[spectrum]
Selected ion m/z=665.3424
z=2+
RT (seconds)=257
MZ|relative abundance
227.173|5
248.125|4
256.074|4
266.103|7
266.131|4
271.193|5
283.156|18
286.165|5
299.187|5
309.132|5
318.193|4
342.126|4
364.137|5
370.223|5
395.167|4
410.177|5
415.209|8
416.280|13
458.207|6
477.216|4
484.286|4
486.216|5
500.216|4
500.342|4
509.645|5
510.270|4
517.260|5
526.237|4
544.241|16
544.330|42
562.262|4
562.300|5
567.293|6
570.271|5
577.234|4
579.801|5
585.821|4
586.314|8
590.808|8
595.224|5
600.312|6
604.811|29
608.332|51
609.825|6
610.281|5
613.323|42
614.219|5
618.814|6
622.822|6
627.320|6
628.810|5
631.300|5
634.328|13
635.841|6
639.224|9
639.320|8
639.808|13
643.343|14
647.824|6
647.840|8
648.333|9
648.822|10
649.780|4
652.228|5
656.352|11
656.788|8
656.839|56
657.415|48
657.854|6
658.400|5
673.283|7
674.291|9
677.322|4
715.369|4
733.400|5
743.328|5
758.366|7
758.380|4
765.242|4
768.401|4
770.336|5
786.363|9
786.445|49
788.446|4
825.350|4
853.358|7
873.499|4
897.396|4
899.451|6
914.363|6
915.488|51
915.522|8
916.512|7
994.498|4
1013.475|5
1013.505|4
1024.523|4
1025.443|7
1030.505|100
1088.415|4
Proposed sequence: [Carbamidomethyl]-NKDEEIQQLR, probability 0.50; or NK[Carbamidomethyl]DEEIQQLR, probability 0.15
Localization is not certain.
Fragment assignments (best match): {"b4": 544.241, "y4": 544.330, "y9^2": 579.801, "prec-NH3^2": 656.839, "y5": 657.415, "b5": 673.283, "a6": 758.366, "b6": 786.363, "y6": 786.445, "b7-NH3": 897.396, "y7": 915.488, "y8-NH3": 1013.475, "b8-NH3": 1025.443, "y8": 1030.505}

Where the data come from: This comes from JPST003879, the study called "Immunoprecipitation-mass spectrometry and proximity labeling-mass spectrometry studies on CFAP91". Organism(s): Mus musculus. Proteolysis was carried out with trypsin.